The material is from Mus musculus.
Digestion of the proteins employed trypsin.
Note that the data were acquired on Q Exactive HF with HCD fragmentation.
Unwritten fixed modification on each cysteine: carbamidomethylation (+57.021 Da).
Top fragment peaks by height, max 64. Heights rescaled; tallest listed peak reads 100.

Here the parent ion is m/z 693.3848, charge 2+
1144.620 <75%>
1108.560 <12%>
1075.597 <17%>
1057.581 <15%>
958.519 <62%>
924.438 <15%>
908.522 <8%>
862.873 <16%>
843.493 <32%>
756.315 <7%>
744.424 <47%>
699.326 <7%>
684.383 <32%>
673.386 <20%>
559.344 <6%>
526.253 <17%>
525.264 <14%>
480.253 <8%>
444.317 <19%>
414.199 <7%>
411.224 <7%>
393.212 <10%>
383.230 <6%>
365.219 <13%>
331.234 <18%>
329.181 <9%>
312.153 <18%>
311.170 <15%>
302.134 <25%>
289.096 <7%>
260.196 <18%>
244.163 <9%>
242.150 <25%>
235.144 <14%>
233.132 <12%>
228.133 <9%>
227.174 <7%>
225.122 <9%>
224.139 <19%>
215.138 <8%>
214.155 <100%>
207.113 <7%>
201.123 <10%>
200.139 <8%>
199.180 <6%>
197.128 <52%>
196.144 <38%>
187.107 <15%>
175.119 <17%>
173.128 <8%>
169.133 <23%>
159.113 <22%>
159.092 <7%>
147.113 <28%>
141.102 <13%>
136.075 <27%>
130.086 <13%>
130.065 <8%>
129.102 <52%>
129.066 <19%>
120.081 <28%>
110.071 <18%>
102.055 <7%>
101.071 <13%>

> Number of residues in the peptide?
It contains 13 residues.

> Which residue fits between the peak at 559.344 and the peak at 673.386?
A difference of 114.042 is observed; it matches asparagine (N), residue mass 114.043.

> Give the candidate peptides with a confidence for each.
QISVDVANDLALK (99%)

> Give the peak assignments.
a1 at 101.071, y1-H2O at 129.102, y1-NH3 at 130.086, y1 at 147.113, internal SV-CO at 159.113, internal IS-CO at 173.128, internal SV at 187.107, internal IS at 201.123, a2 at 214.155, b2-H2O at 224.139, b2-NH3 at 225.122, b2 at 242.150, y2 at 260.196, internal SVD at 302.134, b3-H2O at 311.170, b3-NH3 at 312.153, b3 at 329.181, y3 at 331.234, b4-NH3 at 411.224, internal ANDL at 414.199, y4 at 444.317, b5-H2O at 525.264, b5-NH3 at 526.253, y5 at 559.344, y6 at 673.386, precursor-H2O^2+ at 684.383, y7 at 744.424, y8 at 843.493, b9-H2O at 924.438, y9 at 958.519, y10 at 1057.581, b11-H2O at 1108.560, y11 at 1144.620